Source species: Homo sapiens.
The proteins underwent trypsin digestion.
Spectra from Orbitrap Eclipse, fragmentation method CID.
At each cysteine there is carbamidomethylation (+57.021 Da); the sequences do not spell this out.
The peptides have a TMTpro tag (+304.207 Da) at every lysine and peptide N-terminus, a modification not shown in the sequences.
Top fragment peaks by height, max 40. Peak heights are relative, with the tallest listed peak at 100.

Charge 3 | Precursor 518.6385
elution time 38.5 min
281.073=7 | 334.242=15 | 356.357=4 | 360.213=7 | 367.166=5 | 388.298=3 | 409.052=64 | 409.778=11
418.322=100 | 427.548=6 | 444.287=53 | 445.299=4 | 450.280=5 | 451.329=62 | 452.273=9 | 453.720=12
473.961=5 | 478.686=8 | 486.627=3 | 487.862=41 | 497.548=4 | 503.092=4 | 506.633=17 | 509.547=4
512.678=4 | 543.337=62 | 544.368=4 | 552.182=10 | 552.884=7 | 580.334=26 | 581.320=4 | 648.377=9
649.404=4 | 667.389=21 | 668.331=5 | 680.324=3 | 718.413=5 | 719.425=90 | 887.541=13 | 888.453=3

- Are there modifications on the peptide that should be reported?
  No.

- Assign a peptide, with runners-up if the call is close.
    ITEAPASEK	confident

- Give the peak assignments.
  451.329 y1, 648.377 b3, 649.404 y3-H2O, 667.389 y3, 719.425 b4, 887.541 b6